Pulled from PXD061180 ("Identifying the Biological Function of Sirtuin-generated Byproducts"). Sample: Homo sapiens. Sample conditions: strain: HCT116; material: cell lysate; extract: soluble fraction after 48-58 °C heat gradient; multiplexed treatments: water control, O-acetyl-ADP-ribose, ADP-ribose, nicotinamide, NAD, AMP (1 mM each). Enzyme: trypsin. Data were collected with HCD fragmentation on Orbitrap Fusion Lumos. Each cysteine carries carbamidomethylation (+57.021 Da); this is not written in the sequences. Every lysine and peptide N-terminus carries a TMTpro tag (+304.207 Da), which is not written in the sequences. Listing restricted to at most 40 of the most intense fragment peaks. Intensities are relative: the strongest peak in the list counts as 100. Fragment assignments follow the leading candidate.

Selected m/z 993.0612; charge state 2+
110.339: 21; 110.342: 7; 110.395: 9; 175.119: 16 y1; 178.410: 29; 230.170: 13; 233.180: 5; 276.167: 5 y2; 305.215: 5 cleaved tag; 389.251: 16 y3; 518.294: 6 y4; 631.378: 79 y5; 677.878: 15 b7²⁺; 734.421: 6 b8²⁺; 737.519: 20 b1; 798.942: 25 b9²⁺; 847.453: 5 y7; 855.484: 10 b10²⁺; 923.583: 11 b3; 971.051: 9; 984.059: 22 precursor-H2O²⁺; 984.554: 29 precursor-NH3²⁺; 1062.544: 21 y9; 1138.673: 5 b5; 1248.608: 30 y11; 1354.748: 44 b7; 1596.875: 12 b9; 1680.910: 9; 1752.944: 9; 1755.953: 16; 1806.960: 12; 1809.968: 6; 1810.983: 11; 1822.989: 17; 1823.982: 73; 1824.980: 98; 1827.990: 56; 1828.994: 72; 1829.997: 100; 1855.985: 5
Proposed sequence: KGESQTDIEITR (99%)
Theoretical neutral mass: 1984.1086 Da; Error: -0.4 ppm; From protein: T-complex protein 1 subunit gamma (CCT3, P49368); Measured neutral mass: 1984.108 Da; Order taken from the database: G2-E3, S4-Q5, T6-D7